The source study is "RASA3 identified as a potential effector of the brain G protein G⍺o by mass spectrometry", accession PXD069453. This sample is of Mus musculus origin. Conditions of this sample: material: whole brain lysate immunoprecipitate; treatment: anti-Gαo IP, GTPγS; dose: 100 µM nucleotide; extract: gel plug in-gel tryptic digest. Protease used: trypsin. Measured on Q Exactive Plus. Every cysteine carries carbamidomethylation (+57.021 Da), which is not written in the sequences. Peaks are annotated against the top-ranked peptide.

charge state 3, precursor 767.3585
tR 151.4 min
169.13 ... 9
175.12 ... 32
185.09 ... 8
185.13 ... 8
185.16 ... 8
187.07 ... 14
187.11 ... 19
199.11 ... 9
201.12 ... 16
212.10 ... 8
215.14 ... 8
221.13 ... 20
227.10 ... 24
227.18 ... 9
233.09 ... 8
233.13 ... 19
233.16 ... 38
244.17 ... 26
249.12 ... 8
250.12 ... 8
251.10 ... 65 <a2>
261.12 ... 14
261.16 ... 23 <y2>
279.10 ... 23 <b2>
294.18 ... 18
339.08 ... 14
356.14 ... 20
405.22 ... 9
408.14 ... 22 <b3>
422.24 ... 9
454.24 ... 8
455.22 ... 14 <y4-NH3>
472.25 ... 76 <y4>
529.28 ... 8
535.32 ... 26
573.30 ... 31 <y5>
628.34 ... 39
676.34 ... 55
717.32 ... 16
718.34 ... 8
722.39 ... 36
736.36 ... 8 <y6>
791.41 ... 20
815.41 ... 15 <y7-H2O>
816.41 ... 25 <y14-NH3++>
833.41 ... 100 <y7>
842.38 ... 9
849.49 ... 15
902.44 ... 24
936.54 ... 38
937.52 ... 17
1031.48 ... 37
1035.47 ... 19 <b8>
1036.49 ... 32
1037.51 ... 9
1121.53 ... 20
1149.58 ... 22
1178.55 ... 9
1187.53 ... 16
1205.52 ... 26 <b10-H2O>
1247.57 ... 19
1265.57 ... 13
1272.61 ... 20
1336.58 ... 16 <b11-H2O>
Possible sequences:
1) DYEIMFHVSTMLPYTPNNK	probable, 90%
Modified residues: none
Molecular formula: C104H154N24O31S2
Theoretical neutral mass: 2299.0653 Da
Error: -5.1 ppm
From protein: Signal-induced proliferation-associated 1-like protein 1 (Sipa1l1, Q8C0T5)
Protein positions: 679-697
Taxon: Mus musculus
Measured neutral mass: 2299.054 Da